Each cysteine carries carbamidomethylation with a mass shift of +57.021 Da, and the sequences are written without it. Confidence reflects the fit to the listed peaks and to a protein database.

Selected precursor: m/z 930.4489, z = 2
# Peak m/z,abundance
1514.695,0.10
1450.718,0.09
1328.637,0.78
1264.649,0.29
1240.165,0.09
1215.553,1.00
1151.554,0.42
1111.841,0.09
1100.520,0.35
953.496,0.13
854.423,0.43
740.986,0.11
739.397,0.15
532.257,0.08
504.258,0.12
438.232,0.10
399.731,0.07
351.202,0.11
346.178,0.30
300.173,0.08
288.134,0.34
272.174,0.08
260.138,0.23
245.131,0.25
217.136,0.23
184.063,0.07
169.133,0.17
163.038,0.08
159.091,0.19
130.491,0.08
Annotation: 351.202 is y3 +GFK | 438.232 is y4 +S | 739.397 is y7 +TSL | 854.423 is y8 +D | 953.496 is y9 +V | 1100.520 is y10 +M[Oxidation] | 1215.553 is y11 +D | 1328.637 is y12 +L | 245.131 is b2 +IM | 346.178 is b3 +T | 532.257 is b4 +W | 1151.554 is y11-CH4SO | 1450.718 is y13-CH4SO | 217.136 is a2 | 260.138 is int(TW-CO) | 272.174 is int(WL-CO) | 288.134 is int(TW) | 300.173 is int(WL) | 159.091 is imm(W)
Call: IMTWLDM[Oxidation]VDTSLSGFK
Probability: 99%
Molecular formula: C83H130N18O26S2 | Precursor error: -0.7 ppm | Explained intensity: 81% | Bonds covered: 10 of 15 | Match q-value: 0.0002

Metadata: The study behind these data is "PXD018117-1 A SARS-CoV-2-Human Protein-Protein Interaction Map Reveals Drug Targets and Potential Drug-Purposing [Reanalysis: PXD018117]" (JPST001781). Digested with trypsin. The measurements were made on Q Exactive Plus.